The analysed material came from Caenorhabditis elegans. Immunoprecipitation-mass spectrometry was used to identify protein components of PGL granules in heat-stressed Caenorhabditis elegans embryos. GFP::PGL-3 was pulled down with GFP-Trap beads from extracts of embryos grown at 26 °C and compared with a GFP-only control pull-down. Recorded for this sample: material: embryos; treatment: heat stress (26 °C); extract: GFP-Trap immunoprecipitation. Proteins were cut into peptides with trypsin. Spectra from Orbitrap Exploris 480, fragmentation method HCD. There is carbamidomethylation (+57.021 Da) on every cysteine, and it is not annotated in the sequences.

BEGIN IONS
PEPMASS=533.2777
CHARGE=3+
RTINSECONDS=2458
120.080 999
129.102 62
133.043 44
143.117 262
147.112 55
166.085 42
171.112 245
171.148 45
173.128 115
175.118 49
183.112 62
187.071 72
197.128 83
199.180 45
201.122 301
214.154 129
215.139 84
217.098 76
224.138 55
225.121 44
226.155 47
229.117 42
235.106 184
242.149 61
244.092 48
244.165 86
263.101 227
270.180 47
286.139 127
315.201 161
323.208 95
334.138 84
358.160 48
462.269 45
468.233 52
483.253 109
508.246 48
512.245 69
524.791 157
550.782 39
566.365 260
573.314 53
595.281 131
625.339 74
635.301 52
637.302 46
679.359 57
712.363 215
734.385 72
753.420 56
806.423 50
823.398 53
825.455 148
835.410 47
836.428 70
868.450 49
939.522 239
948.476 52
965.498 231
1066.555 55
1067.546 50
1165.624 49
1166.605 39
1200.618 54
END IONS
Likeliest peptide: FDAVVTPDKLHNEL
How sure: confident
Modifications: none | Formula: C72H112N18O23 | Cleavages seen: 9 of 13 | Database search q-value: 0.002 | Precursor neutral mass: 1596.811 Da
Peak assignments:
y4	512.25
y5	625.34
y6	753.42
y7	868.45
y8	965.50
y8 2+	483.25
y9	1066.56
y10	1165.62
b2	263.10
b3	334.14
y3-NH3	358.16
y8-NH3	948.48
b7-H2O	712.36
a2	235.11
int. AVV	270.18
int. DAV	286.14
immonium F	120.08